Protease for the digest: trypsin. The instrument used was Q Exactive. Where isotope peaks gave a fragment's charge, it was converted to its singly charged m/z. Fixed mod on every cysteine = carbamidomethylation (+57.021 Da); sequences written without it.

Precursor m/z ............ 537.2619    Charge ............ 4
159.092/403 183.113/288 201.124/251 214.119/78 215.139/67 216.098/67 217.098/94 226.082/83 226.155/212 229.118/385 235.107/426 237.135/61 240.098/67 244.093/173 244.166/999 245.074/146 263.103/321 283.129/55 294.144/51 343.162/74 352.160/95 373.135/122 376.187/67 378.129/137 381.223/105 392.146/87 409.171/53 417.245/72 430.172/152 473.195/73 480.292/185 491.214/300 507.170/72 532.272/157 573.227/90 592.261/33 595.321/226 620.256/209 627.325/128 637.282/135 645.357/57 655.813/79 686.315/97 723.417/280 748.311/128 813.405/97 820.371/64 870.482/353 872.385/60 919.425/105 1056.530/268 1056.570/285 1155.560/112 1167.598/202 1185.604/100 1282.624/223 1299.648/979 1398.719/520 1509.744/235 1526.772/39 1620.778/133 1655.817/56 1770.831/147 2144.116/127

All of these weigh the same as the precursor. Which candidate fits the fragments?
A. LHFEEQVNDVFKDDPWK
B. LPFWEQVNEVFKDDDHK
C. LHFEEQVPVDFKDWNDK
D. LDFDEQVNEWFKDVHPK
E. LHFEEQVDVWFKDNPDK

D = LDFDEQVNEWFKDVHPK. How many b and y ions match? 0 for A, 0 for B, 2 for C, 18 for D and 0 for E.

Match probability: 99%
Fragment ions: y2 = 244.166, y10 = 1299.648, y11 = 1398.719, internal DF-28 = 235.107, immonium W = 159.092, b2 = 229.118, y7 = 870.482, internal DF = 263.103, b4 = 491.214, y8 = 1056.570, y6 = 723.417, a2 = 201.124, y12-17 = 1509.744, y5 = 595.321, y10-17 = 1282.624, y2-18 = 226.155, b5 = 620.256, y9-18 = 1167.598, y4 = 480.292, internal NE = 244.093, internal NEW = 430.172, y14 = 1770.831, internal DE = 245.074, internal DFD = 378.129, b6 = 748.311, internal DEQ = 373.135, y3 = 381.223, y9 = 1185.604, internal DVH = 352.160, internal FDE = 392.146, internal NE-18 = 226.082, internal VN = 214.119, internal VNE = 343.162, internal DFDE = 507.170, internal NE-28 = 216.098, b3 = 376.187, internal VH = 237.135, y13 = 1655.817, y12 = 1526.772, a5 = 592.261